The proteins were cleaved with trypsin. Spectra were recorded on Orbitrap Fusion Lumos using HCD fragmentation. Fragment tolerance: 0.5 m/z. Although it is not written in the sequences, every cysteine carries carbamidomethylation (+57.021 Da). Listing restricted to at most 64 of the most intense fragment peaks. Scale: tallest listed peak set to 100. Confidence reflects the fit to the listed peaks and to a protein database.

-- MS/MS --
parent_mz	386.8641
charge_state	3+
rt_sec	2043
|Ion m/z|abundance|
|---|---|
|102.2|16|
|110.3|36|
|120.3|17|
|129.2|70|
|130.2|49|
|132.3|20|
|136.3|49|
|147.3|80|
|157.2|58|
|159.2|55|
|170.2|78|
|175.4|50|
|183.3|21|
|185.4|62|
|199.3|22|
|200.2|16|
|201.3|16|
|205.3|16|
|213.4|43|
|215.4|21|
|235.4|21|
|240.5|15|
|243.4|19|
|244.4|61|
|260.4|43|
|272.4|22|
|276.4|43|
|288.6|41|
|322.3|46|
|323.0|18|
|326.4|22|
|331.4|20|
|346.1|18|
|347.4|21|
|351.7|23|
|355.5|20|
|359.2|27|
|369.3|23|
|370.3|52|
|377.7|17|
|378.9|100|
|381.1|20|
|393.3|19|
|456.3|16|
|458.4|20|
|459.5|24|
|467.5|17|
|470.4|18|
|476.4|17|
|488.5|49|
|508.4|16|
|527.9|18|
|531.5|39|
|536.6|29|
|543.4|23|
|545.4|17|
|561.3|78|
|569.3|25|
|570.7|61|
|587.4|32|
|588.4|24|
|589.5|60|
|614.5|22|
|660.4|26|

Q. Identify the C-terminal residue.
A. Residue: lysine (K).

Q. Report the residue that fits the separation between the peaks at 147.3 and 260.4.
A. That is a gap of 113.1, so it matches leucine or isoleucine (L/I) (residue mass 113.1).

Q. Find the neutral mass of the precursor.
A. With 1.00728 as the proton mass, (m/z − 1.00728) × 3 = 1157.570 Da.

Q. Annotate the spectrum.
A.
147.3: y1
129.2: y1-H2O
157.2: a2
488.5: y4
136.3: Imm-Y
322.3: b3
260.4: y2
110.3: Imm-H
536.6: y9^2+
326.4: y5^2+
381.1: prec-H2O^3+
243.4: y2-NH3
470.4: y4-H2O
508.4: b5

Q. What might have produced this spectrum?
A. {"SPHEGYEVLK": 0.99}